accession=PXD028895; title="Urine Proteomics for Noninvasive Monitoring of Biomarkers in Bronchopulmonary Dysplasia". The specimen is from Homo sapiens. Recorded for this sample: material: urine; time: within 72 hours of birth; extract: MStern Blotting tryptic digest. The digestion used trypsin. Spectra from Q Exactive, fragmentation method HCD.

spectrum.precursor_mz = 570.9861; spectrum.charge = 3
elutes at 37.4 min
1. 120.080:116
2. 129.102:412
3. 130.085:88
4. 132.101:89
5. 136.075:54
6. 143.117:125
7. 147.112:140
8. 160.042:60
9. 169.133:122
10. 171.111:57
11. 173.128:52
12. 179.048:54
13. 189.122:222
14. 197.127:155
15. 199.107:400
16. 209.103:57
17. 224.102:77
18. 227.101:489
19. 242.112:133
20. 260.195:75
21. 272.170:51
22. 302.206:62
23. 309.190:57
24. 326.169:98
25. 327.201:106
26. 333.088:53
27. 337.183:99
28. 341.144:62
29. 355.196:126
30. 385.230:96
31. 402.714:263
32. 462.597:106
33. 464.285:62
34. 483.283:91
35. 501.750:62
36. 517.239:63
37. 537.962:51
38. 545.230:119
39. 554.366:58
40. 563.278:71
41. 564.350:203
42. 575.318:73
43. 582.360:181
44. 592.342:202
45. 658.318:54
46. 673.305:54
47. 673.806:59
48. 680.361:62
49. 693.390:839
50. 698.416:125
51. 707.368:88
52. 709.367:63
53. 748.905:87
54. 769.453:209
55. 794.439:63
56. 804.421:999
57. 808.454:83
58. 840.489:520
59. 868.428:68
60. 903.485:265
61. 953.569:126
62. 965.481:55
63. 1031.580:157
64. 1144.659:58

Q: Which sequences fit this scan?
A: VPEPGSIKVPDQGFIK
Probability correct: 99%
Lower-ranked matches: -

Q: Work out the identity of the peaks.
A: {"120.080": "imm F", "129.102": "y_1-18", "130.085": "y_1-17", "147.112": "y_1", "169.133": "a_2", "197.127": "b_2", "199.107": "int(PE-28)", "224.102": "int(PGS-18)", "227.101": "int(PE)", "242.112": "int(PGS)", "260.195": "y_2", "326.169": "b_3", "341.144": "int(PDQ)", "355.196": "int(PGSI)", "402.714": "y_7(2+)", "462.597": "y_13(3+)", "464.285": "y_4", "537.962": "y_15(3+)", "545.230": "int(PDQGF)", "575.318": "y_5-17", "582.360": "int(PGSIKV)", "592.342": "y_5", "658.318": "int(PDQGFI)", "680.361": "b_7", "693.390": "y_13(2+)", "707.368": "y_6", "748.905": "y_14-18(2+)", "804.421": "y_7", "808.454": "b_8", "903.485": "y_8", "1031.580": "y_9", "1144.659": "y_10"}
Probable second peptide in the scan: KLVAASQAALGL, 2+, precursor 571.35. Ions: y_1 132.101, y_2 189.122, y_3 302.206, b_7 698.416, b_8 769.453, b_9 840.489, b_10 953.569